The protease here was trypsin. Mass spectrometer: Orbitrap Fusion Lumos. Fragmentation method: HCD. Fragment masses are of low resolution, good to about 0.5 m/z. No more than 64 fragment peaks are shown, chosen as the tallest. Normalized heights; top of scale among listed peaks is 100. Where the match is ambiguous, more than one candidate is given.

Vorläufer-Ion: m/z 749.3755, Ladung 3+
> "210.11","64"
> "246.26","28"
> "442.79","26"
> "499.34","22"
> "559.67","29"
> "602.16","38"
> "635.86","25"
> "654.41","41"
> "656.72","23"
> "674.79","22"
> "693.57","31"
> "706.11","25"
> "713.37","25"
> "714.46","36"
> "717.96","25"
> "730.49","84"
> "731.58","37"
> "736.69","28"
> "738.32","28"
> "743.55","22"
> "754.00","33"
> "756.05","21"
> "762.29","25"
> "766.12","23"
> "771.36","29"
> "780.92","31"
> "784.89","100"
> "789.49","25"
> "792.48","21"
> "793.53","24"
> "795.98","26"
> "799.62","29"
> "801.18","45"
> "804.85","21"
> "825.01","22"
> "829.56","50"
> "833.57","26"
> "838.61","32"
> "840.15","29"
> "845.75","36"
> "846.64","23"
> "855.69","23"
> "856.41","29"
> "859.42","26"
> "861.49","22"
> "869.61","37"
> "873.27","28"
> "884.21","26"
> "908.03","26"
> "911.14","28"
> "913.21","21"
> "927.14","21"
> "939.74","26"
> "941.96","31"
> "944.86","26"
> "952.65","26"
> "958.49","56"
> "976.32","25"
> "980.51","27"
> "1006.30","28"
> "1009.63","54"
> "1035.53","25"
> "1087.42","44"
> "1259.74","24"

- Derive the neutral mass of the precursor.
  With 1.00728 as the proton mass, (m/z − 1.00728) × 3 = 2245.105 Da.

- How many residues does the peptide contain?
  Residue count: 19.

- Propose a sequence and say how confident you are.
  {"SVPSWQK[+43.0058]MTAEEVQDQIVK": 0.90}

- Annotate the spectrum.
  246.26 y2+, 602.16 y5+, 635.86 b11-H2O++, 713.37 y6-NH3+, 730.49 y6+, 731.58 y6+ 13C, 743.55 parent-H2O+++, 829.56 y7+, 845.75 y14++, 856.41 b7+, 944.86 b16++, 958.49 y8+, 1087.42 y9+, 1259.74 y11+

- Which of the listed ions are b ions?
  b7 and b16.

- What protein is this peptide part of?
  Small ribosomal subunit protein uS15 (rps-13, P51404), residues 21 to 39.